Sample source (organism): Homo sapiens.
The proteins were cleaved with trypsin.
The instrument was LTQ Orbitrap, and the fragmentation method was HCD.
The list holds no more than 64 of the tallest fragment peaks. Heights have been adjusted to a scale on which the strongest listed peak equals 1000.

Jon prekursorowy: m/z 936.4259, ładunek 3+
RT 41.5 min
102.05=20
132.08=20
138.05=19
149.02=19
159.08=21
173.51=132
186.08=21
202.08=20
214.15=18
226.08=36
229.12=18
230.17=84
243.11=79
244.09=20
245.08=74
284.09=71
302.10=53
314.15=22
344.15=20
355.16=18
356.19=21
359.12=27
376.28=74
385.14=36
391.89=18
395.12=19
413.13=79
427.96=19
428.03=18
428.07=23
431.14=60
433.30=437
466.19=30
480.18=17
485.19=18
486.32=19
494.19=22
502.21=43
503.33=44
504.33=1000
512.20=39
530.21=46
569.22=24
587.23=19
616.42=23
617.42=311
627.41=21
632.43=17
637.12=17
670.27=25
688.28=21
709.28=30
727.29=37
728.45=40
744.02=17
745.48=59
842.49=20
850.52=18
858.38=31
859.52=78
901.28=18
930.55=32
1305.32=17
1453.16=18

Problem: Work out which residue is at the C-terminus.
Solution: K = lysine.

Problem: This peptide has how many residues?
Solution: The peptide has 25 residues.

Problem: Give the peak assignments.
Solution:
376.28,y1 +K(+229.16)
433.30,y2 +G
504.33,y3 +A
617.42,y4 +I
745.48,y5 +Q
859.52,y6 +N
930.55,y7 +A
302.10,b3 +EGD
431.14,b4 +E
530.21,b5 +V
587.23,b6 +G
688.28,b7 +T
858.38,b9 +GI
486.32,y3-H2O
728.45,y5-NH3
842.49,y6-NH3
284.09,b3-H2O
413.13,b4-H2O
512.20,b5-H2O
569.22,b6-H2O
670.27,b7-H2O
727.29,b8-H2O
102.05,a1
159.08,a2
502.21,a5
202.08,NS internal
226.08,NE-H2O internal
229.12,EV internal
243.11,NQ internal
244.09,NE internal
245.08,DE internal
314.15,ANQ internal
344.15,DEV internal
356.19,NQI internal
359.12,DNE internal
230.17,tag ion

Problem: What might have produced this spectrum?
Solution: EGDEVGTGITDDNEDENSANQIAGK(+229.16)
Match confidence: 99%